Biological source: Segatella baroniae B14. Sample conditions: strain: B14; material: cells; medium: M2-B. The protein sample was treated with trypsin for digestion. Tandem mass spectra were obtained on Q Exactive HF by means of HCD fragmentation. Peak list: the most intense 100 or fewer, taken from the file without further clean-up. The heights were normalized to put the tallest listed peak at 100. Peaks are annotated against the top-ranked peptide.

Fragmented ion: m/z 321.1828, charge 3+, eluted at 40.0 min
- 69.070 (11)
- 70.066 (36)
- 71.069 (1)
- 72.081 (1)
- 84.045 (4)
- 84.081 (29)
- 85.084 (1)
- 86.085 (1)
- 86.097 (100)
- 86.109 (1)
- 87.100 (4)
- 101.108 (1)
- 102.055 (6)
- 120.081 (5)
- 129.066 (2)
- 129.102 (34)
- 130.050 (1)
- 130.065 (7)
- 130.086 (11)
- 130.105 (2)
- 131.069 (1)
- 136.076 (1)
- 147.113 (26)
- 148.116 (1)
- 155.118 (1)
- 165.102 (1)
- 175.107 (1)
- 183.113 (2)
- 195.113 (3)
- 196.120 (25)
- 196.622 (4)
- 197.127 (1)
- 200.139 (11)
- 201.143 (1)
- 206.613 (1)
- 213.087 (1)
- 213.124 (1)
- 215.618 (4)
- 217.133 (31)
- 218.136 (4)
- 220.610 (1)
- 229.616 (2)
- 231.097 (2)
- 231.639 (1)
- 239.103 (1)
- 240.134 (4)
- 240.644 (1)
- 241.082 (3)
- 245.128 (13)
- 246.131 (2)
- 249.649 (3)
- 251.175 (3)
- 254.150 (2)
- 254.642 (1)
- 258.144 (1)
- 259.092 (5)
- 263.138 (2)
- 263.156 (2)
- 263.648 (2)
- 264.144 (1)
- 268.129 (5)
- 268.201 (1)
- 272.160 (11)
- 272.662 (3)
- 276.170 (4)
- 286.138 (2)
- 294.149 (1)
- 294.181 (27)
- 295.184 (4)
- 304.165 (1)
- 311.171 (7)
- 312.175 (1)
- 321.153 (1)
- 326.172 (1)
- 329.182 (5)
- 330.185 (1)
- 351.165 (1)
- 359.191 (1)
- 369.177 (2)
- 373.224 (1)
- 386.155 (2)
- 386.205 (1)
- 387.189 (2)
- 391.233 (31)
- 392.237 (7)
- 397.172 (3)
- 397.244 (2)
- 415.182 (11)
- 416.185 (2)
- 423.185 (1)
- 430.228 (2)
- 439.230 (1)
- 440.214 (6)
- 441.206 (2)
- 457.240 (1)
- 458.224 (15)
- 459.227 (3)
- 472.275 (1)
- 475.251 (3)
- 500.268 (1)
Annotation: 147.113 = y1 +K; 294.181 = y2 +F; 391.233 = y3 +P; 196.120 = y3++; 200.139 = b2 +AK; 329.182 = b3 +E; 458.224 = b4 +E; 229.616 = b4++; 129.102 = y1-H2O; 130.086 = y1-NH3; 276.170 = y2-H2O; 373.224 = y3-H2O; 183.113 = b2-NH3; 311.171 = b3-H2O; 440.214 = b4-H2O; 220.610 = b4-H2O++; 326.172 = b6-NH3++; 430.228 = a4; 217.133 = internal PF-CO; 231.097 = internal EE-CO; 240.134 = internal KE-H2O; 241.082 = internal EE-H2O; 245.128 = internal PF; 258.144 = internal KE; 259.092 = internal EE; 369.177 = internal KEE-H2O; 387.189 = internal KEE; 500.268 = internal KEEI; 70.066 = imm(P); 84.045 = imm(E-H2O); 84.081 = imm(K-NH3); 86.097 = imm(L/I); 101.108 = imm(K); 102.055 = imm(E); 120.081 = imm(F); 71.069 = imm(P) isotope; 85.084 = imm(K-NH3) isotope; 87.100 = imm(L/I) isotope; 148.116 = y1 isotope; 196.622 = y3++ isotope; 201.143 = b2 isotope; 218.136 = internal PF-CO isotope; 246.131 = internal PF isotope; 295.184 = y2 isotope; 312.175 = b3-H2O isotope; 330.185 = b3 isotope; 392.237 = y3 isotope; 459.227 = b4 isotope
Proposed sequence: AKEEIPFK, probability 99%
PTMs: none
Elemental formula: C45H72N10O13
Theoretical neutral mass: 960.5280 Da
Precursor error: -1.5 ppm
Bonds covered: 6 of 7
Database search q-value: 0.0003
Protein's organism: Segatella baroniae